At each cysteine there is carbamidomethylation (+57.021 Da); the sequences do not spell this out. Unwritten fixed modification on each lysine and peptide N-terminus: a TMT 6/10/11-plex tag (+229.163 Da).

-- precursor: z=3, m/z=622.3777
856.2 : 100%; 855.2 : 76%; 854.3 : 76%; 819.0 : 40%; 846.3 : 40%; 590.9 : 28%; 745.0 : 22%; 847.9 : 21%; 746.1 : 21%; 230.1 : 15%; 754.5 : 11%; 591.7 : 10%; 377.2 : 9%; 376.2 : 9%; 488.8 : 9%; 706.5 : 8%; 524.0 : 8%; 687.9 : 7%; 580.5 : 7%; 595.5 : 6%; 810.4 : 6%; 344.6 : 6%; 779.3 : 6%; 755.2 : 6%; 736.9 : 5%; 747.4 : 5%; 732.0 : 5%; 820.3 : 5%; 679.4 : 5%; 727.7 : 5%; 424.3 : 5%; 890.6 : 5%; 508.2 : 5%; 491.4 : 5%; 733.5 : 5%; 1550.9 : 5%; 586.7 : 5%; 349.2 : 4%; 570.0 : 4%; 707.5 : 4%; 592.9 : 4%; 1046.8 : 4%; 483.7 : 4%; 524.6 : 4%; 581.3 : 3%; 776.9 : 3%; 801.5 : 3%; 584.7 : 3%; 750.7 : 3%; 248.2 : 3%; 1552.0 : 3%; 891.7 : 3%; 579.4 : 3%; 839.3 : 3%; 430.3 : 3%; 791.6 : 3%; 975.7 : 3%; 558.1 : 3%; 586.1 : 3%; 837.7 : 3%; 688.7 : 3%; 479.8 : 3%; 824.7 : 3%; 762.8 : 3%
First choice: FNQSLAQNKK 0.99
Mods: only the fixed ones
Elemental formula: C75[13C]12H144N19[15N]3O22
Precursor mass error: -1.4 ppm
Bonds covered: 8 of 9
Protein match: ODAD1 central coiled coil region domain-containing protein (PCAL00307_LOCUS11258, A0A7S3ZW21)
Taxon: Pelagomonas calceolata
Measured neutral mass: 1864.111 Da
Residues the ladder does not order: Q3-S4
Labelled peaks:
856.2 : 100% = n/a; 855.2 : 76% = n/a; 854.3 : 76% = n/a; 819.0 : 40% = n/a; 846.3 : 40% = n/a; 590.9 : 28% = n/a; 745.0 : 22% = y9++; 847.9 : 21% = y3; 746.1 : 21% = n/a; 230.1 : 15% = n/a; 754.5 : 11% = n/a; 591.7 : 10% = n/a; 377.2 : 9% = b1; 376.2 : 9% = y1; 488.8 : 9% = y4++; 706.5 : 8% = b4; 524.0 : 8% = y5++; 687.9 : 7% = y8++; 580.5 : 7% = y6++; 595.5 : 6% = n/a; 810.4 : 6% = n/a; 344.6 : 6% = n/a; 779.3 : 6% = n/a; 755.2 : 6% = n/a; 736.9 : 5% = n/a; 747.4 : 5% = n/a; 732.0 : 5% = n/a; 820.3 : 5% = n/a; 679.4 : 5% = n/a; 727.7 : 5% = n/a; 424.3 : 5% = y3++; 890.6 : 5% = b6; 508.2 : 5% = n/a; 491.4 : 5% = b2; 733.5 : 5% = y2; 1550.9 : 5% = n/a; 586.7 : 5% = n/a; 349.2 : 4% = a1; 570.0 : 4% = n/a; 707.5 : 4% = b4 isotope; 592.9 : 4% = n/a; 1046.8 : 4% = y5; 483.7 : 4% = n/a; 524.6 : 4% = n/a; 581.3 : 3% = n/a; 776.9 : 3% = n/a; 801.5 : 3% = b5-H2O; 584.7 : 3% = n/a; 750.7 : 3% = n/a; 248.2 : 3% = n/a; 1552.0 : 3% = n/a; 891.7 : 3% = b6 isotope; 579.4 : 3% = n/a; 839.3 : 3% = n/a; 430.3 : 3% = n/a; 791.6 : 3% = n/a; 975.7 : 3% = y4; 558.1 : 3% = n/a; 586.1 : 3% = n/a; 837.7 : 3% = n/a; 688.7 : 3% = n/a; 479.8 : 3% = n/a; 824.7 : 3% = n/a; 762.8 : 3% = n/a

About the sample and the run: Taxon: Pelagomonas calceolata. The sample: strain: CCMP1756; material: cells; medium: Aquil synthetic seawater; mixed conditions: iron replete, deplete and resupply at high and low light, day and night, plus pooled reference; fraction: 9. The proteins had been digested by trypsin. How were the spectra acquired? On LTQ Orbitrap Velos, using CID. MS2 resolution: low (0.5 m/z tolerance).